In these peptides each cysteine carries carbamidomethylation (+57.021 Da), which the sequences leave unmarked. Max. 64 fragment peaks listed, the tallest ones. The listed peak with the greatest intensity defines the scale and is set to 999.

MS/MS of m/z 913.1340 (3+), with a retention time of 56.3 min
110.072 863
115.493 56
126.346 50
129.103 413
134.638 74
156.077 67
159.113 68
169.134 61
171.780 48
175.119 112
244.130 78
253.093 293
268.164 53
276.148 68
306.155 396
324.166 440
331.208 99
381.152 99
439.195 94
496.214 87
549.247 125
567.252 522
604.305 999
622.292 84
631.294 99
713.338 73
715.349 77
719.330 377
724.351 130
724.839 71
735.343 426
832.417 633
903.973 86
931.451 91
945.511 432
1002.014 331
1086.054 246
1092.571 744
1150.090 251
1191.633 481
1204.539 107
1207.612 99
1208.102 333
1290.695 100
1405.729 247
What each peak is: 604.305 [y6]; 110.072 [imm(H)]; 1092.571 [y10]; 832.417 [y8]; 567.252 [b6]; 1191.633 [y11]; 324.166 [b3]; 945.511 [y9]; 735.343 [b8]; 306.155 [b3-H2O]; 719.330 [y7]; 1002.014 [y19++]; 253.093 [HN(+0.98) internal]; 1150.090 [y23++]; 1405.729 [y13]; 1086.054 [y21++]; 724.351 [b15++]; 549.247 [b6-H2O]; 175.119 [y1]; 1204.539 [b13]; 1290.695 [y12]; 1207.612 [y24++]; 331.208 [y3]; 381.152 [HN(+0.98)GA internal]; 439.195 [b4]; 931.451 [b10]; 496.214 [b5]; 903.973 [y17++]; 244.130 [KD internal]; 715.349 [b15-H2O++]; 159.113 [a2]; 268.164 [APV internal]
Putative peptide: SVHN(+0.98)GAPAPVSGEKDVVFLLDGSEGVR
Match probability: 99%
Modified residues: deamidation on N4
Share of listed intensity explained: 86%
Bond coverage: 17 of 26
Protein match: Collagen alpha-3(VI) chain (COL6A3, P12111)
Protein's organism: Homo sapiens
Order taken from the database: S1-H3, P7-A8, P9-V10, S11-E13, G22-E24, G25-V26

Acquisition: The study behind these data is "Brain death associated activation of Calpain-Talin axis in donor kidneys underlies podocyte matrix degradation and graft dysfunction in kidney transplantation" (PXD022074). The sample is from Homo sapiens. Sample details: run type: fraction series; material: kidney cortex biopsy, pooled; fraction: gel slice 05. Digested with trypsin. The mass spectrometer used for acquisition was Q Exactive HF.